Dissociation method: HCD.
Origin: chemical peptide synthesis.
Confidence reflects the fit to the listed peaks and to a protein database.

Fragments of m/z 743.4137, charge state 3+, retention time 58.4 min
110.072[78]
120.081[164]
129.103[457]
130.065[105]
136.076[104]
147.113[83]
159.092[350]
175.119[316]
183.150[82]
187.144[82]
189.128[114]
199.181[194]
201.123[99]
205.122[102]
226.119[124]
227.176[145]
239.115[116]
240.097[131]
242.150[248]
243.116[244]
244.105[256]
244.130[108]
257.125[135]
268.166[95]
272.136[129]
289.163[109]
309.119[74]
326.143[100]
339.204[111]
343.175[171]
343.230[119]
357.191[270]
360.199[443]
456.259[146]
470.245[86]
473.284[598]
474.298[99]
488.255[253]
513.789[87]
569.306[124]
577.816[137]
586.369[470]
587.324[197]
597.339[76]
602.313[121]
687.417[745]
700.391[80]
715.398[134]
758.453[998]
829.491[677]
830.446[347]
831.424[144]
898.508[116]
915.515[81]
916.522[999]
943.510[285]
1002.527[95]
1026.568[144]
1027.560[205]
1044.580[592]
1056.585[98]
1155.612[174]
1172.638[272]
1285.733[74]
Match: LDKMVGWLLQQSAATLLANR
Estimated confidence: 99%
Not ruled out: nothing close
Chemical formula: C99H166N28O28S
Theoretical neutral mass: 2227.2147 Da
Bonds covered: 14 of 19
Measured neutral mass: 2227.219 Da
Annotation:
y(1) 175.119
y(2) 289.163
y(3) 360.199
y(4) 473.284
y(5) 586.369
y(6) 687.417
y(7) 758.453
y(8) 829.491
y(9) 916.522
y(10) 1044.580
y(11) 1172.638
y(12) 1285.733
b(4) 488.255
b(5) 587.324
b(8) 943.510
b(9) 1056.585
b(19)²⁺ 1027.560
y(2)-NH3 272.136
y(3)-NH3 343.175
y(4)-NH3 456.259
y(9)-H2O 898.508
y(10)-H2O 1026.568
y(10)-H2O²⁺ 513.789
y(11)-NH3 1155.612
y(11)-H2O²⁺ 577.816
b(3)-H2O 339.204
b(4)-H2O 470.245
a(2) 201.123
a(8) 915.515
internal-LL-CO 199.181
internal-LL 227.176
internal-LQ 242.150
internal-DK 244.130
internal-QQ 257.125
internal-GWL 357.191
immonium W 159.092